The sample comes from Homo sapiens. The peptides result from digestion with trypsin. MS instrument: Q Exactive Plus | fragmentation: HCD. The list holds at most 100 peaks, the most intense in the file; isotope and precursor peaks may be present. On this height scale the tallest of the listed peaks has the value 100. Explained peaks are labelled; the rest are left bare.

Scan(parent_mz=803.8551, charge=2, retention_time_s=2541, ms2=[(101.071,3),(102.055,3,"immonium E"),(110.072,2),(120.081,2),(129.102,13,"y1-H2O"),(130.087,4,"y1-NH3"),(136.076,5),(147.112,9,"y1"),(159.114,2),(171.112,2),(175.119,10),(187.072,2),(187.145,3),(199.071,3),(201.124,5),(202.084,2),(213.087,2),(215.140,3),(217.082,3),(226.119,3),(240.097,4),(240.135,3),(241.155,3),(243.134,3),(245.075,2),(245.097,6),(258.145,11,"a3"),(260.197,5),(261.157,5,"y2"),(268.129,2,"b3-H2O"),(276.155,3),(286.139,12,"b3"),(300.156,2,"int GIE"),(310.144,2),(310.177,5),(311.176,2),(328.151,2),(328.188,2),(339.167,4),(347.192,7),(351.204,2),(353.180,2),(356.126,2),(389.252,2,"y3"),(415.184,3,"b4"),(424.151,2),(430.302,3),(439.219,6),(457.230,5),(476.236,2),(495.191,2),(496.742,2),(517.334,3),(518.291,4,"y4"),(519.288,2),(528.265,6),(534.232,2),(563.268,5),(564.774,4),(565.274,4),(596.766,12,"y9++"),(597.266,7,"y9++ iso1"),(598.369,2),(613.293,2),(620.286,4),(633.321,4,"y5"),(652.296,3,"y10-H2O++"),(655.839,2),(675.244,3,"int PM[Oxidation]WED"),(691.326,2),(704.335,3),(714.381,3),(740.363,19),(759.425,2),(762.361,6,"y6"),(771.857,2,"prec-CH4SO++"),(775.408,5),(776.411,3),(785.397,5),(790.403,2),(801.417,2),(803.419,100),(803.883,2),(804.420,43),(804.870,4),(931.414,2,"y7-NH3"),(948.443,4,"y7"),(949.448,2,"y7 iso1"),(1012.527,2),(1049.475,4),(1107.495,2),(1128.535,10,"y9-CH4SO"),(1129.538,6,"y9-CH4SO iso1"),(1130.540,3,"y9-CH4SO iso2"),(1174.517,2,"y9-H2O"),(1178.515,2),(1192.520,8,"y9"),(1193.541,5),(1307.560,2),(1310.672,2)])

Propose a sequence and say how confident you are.
* DGIEPM[Oxidation]WEDEKNK (confident, 99%)